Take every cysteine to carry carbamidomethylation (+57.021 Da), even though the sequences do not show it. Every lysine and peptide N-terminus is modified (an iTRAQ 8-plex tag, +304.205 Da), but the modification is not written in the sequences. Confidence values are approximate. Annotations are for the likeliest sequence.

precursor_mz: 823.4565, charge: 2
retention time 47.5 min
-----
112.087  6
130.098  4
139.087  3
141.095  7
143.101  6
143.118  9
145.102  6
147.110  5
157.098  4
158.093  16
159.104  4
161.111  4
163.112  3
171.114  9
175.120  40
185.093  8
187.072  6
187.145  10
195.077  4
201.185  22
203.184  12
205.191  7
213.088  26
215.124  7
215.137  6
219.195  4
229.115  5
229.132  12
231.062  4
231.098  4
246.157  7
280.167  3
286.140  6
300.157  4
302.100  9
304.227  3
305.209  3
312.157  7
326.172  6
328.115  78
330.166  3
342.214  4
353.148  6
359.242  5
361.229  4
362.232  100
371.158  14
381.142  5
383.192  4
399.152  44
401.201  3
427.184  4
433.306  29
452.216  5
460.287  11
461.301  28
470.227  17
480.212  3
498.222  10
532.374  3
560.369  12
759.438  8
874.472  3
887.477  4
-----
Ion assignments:
y1	175.12
y2	246.16
y3	359.24
y4	460.29
y7	759.44
y8	874.47
b1	362.23
b2	461.30
b3	560.37
b6	887.48
y1-NH3	158.09
y2-NH3	229.13
y3-NH3	342.21
a2	433.31
a3	532.37
internal-DAV	286.14
internal-AVE	300.16
internal-DDA	302.10
internal-VPD	312.16
internal-PDD	328.12
internal-VET	330.17
internal-PDDA	399.15
internal-AVET	401.20
internal-VPDD	427.18
internal-PDDAV	498.22
R-NH3 immonium	112.09
intact tag	305.21
First choice: GVVPDDAVETLAR [99%]
Elemental formula: C64[13C]7H120N19[15N]O24; Calculated monoisotopic mass: 1644.8990 Da; Mass error: -0.3 ppm; Share of listed intensity explained: 64%; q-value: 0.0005; From protein: Calpastatin (Cast, P27321); Position in protein: 432-444; Neutral mass: 1644.898 Da

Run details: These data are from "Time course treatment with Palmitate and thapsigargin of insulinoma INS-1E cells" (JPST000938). The sample comes from Rattus rattus. Experimental condition: material: INS-1E insulinoma cells; strain: INS-1E. Proteins were cut into peptides with trypsin. Setup: LTQ Orbitrap Velos, HCD.